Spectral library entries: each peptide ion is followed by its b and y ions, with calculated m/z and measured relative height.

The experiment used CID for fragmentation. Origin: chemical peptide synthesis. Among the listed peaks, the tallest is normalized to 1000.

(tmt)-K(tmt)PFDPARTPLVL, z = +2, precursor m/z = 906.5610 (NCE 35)
587.428(180) = b(1)
635.887(10) = b(7) 2+
686.411(20) = b(8) 2+
791.479(60) = b(10) 2+
831.549(20) = b(3)
841.014(140) = b(11) 2+
866.546(1000) = y(8)
946.576(950) = b(4)
1225.694(130) = y(11)

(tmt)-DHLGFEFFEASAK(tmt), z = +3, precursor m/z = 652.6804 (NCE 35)
298.174(13) = b(3) 2+
345.197(291) = b(1)
367.716(25) = y(5) 2+
376.276(633) = y(1)
400.219(63) = b(5) 2+
441.250(25) = y(6) 2+
447.313(329) = y(2)
464.740(304) = b(6) 2+
482.256(114) = b(2)
514.784(76) = y(7) 2+
534.345(380) = y(3)
538.274(443) = b(7) 2+
579.306(316) = y(8) 2+
595.340(253) = b(3)
605.382(392) = y(4)
611.808(519) = b(8) 2+
676.330(1000) = b(9) 2+
711.848(899) = b(10) 2+
734.425(203) = y(5)
737.893(51) = y(11) 2+
755.364(329) = b(11) 2+
790.883(215) = b(12) 2+
799.430(114) = b(5)
806.422(279) = y(12) 2+
881.493(89) = y(6)
928.473(76) = b(6)
1028.561(25) = y(7)
1075.541(76) = b(7)
1157.604(13) = y(8)

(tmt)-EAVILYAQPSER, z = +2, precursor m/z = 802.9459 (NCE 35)
304.162(10) = y(2)
359.213(400) = b(1)
430.250(620) = b(2)
488.246(360) = y(4)
529.318(1000) = b(3)
538.790(20) = y(9) 2+
616.305(150) = y(5)
642.402(910) = b(4)
687.342(410) = y(6)
755.486(870) = b(5)
850.405(720) = y(7)
918.550(470) = b(6)
963.489(840) = y(8)
989.587(370) = b(7)
1076.573(920) = y(9)
1117.646(520) = b(8)
1175.642(360) = y(10)
1246.679(490) = y(11)
1430.773(110) = b(11)

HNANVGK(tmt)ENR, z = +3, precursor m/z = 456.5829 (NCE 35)
175.119(10) = y(1)
252.109(100) = b(2)
289.162(120) = y(2)
416.746(60) = y(5) 2+
418.204(10) = y(3)
437.189(20) = b(4)
466.280(30) = y(6) 2+
475.772(20) = b(7) 2+
523.301(120) = y(7) 2+
536.258(20) = b(5)
540.293(170) = b(8) 2+
558.820(640) = y(8) 2+
597.315(30) = b(9) 2+
615.841(1000) = y(9) 2+

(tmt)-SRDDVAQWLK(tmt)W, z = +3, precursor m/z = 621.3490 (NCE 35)
205.097(75) = y(1)
237.155(50) = b(2) 2+
294.669(375) = b(3) 2+
317.202(25) = b(1)
352.182(1000) = b(4) 2+
401.716(150) = b(5) 2+
431.263(50) = y(4) 2+
437.235(250) = b(6) 2+
473.303(25) = b(2)
501.264(700) = b(7) 2+
562.355(900) = y(2)
580.345(400) = y(7) 2+
588.330(75) = b(3)
594.304(850) = b(8) 2+
637.858(25) = y(8) 2+
650.846(600) = b(9) 2+
675.439(600) = y(3)
703.357(100) = b(4)
773.422(25) = y(10) 2+
802.426(75) = b(5)
829.475(250) = b(10) 2+
861.518(425) = y(4)
873.463(150) = b(6)
989.577(75) = y(5)
1001.521(250) = b(7)
1060.614(50) = y(6)
1159.682(250) = y(7)
1187.601(50) = b(8)
1274.709(75) = y(8)

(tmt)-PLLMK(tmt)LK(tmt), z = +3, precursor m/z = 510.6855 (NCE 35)
188.642(90) = y(1) 2+
376.276(400) = y(1)
423.812(210) = y(3) 2+
440.307(290) = b(2)
489.360(1000) = y(2)
521.348(430) = b(5) 2+
545.875(760) = y(5) 2+
553.391(310) = b(3)
577.890(340) = b(6) 2+
602.417(410) = y(6) 2+
684.432(120) = b(4)
846.618(70) = y(3)
977.658(60) = y(4)
1090.742(20) = y(5)
1203.826(20) = y(6)

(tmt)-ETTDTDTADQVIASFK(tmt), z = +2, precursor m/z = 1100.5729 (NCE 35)
359.213(110) = b(1)
376.276(160) = y(1)
460.260(80) = b(2)
523.344(210) = y(2)
561.308(60) = b(3)
604.348(30) = y(9) 2+
610.376(390) = y(3)
676.335(910) = b(4)
681.413(540) = y(4)
777.383(100) = b(5)
794.497(450) = y(5)
820.422(20) = y(13) 2+
892.410(1000) = b(6)
893.566(420) = y(6)
993.457(130) = b(7)
1021.624(860) = y(7)
1064.495(150) = b(8)
1136.651(190) = y(8)
1179.521(910) = b(9)
1207.688(160) = y(9)
1307.580(270) = b(10)
1308.736(790) = y(10)
1406.648(320) = b(11)
1423.763(100) = y(11)
1519.733(260) = b(12)
1524.811(510) = y(12)
1590.770(200) = b(13)
1639.838(80) = y(13)
1677.802(50) = b(14)
1740.885(50) = y(14)
1824.870(30) = b(15)
1841.933(90) = y(15)

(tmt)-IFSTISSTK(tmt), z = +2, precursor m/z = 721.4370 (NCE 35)
343.254(500) = b(1)
376.276(180) = y(1)
476.779(10) = y(7) 2+
477.323(180) = y(2)
490.323(330) = b(2)
564.355(330) = y(3)
577.355(250) = b(3)
651.387(900) = y(4)
678.402(360) = b(4)
764.472(380) = y(5)
791.486(310) = b(5)
865.519(320) = y(6)
878.518(220) = b(6)
952.551(560) = y(7)
965.551(60) = b(7)
1066.598(50) = b(8)
1099.620(1000) = y(8)

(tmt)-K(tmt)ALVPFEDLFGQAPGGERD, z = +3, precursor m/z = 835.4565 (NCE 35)
290.146(10) = y(2)
294.218(20) = b(1) 2+
315.646(40) = y(6) 2+
329.736(70) = b(2) 2+
386.278(230) = b(3) 2+
435.812(340) = b(4) 2+
476.210(20) = y(4)
484.339(10) = b(5) 2+
533.231(30) = y(5)
557.873(70) = b(6) 2+
587.428(40) = b(1)
622.394(130) = b(7) 2+
630.284(560) = y(6)
658.465(30) = b(2)
679.908(1000) = b(8) 2+
701.321(240) = y(7)
736.450(590) = b(9) 2+
769.350(10) = y(14) 2+
771.549(140) = b(3)
809.984(230) = b(10) 2+
817.876(20) = y(15) 2+
838.495(50) = b(11) 2+
870.618(460) = b(4)
886.401(490) = y(9)
902.524(360) = b(12) 2+
923.952(20) = y(17) 2+
938.043(470) = b(13) 2+
1015.080(20) = b(15) 2+
1033.470(360) = y(10)
1108.112(30) = b(17) 2+
1114.739(20) = b(6)
1146.554(170) = y(11)
1243.781(20) = b(7)
1261.581(90) = y(12)
1358.808(30) = b(8)
1390.623(40) = y(13)
1471.892(30) = b(9)
1537.692(20) = y(14)
1634.745(210) = y(15)
1733.813(20) = y(16)

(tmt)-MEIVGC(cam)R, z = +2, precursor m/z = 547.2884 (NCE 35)
175.119(130) = y(1)
335.150(40) = y(2)
361.211(250) = b(1)
392.171(140) = y(3)
490.253(890) = b(2)
491.239(420) = y(4)
603.337(780) = b(3)
604.324(870) = y(5)
702.406(1000) = b(4)
733.366(550) = y(6)
759.427(440) = b(5)
919.458(350) = b(6)